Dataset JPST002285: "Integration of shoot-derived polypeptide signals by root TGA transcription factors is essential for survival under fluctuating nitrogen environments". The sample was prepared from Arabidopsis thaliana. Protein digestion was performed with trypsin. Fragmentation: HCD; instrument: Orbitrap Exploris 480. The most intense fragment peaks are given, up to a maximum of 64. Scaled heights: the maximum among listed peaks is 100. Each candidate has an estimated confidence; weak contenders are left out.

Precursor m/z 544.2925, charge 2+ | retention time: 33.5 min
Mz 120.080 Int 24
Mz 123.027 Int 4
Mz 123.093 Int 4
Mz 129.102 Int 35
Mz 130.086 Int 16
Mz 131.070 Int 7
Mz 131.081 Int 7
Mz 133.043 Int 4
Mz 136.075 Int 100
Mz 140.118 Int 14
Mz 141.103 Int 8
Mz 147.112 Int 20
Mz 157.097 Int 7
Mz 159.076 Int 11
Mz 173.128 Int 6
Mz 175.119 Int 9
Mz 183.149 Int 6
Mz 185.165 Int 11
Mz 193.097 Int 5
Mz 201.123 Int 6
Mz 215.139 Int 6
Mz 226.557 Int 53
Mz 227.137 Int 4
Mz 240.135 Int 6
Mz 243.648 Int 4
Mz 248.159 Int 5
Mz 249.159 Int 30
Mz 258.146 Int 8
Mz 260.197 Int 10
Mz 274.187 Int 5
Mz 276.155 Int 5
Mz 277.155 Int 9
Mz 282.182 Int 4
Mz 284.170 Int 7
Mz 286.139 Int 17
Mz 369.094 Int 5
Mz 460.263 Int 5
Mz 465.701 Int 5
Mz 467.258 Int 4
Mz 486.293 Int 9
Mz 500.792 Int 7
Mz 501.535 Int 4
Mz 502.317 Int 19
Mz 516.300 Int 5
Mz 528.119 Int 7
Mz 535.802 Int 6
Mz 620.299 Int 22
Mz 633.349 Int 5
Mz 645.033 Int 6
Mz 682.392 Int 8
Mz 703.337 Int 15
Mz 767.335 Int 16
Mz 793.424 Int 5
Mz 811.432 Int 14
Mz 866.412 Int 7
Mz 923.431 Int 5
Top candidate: YLEDVIAHK
P(correct): 99%
Elemental formula: C50H78N12O15
Precursor error: -0.5 ppm
Intensity explained: 40%
Bonds covered: 5 of 8
Explained peaks:
147.11  y1
284.17  y2
682.39  y6
811.43  y7
277.16  b2
620.30  b5
129.10  y1-18
130.09  y1-17
793.42  y7-18
249.16  a2
136.08  imm(Y)